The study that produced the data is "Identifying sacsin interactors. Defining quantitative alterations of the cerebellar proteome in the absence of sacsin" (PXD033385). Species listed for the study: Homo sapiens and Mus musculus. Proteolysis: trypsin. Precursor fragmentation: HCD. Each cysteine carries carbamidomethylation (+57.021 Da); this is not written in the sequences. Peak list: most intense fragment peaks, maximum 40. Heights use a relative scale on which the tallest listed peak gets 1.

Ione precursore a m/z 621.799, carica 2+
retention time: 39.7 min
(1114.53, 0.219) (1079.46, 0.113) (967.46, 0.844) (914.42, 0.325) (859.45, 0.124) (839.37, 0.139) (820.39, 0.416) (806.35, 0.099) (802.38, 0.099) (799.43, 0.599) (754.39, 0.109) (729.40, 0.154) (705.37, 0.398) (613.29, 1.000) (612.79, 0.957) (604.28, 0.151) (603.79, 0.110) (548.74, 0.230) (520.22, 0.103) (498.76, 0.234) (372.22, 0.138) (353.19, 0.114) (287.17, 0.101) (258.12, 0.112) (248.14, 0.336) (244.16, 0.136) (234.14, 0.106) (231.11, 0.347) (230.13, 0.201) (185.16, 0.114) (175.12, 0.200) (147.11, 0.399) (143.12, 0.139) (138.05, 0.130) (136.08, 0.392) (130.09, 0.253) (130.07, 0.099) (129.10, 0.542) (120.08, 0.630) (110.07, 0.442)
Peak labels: 613.29 = p-NH3++, 612.79 = p-H2O++, 967.46 = y7, 120.08 = immonium F, 129.10 = y1-H2O, 820.39 = y6, 147.11 = y1, 705.37 = y5, 248.14 = a2, 130.09 = y1-NH3, 548.74 = b8++, 1114.53 = y8, 353.19 = y5++, 1079.46 = b8-NH3, 258.12 = b2-H2O, 234.14 = y2, 520.22 = b4-H2O, 802.38 = y6-H2O, 806.35 = b6-NH3
Peptide matches:
1. QFFDERWSK (0.99)
Molecular formula: C58H79N15O16
Monoisotopic mass: 1241.5829 Da
Matched intensity: 61%
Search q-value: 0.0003
Order not shown by the fragments: E5-W7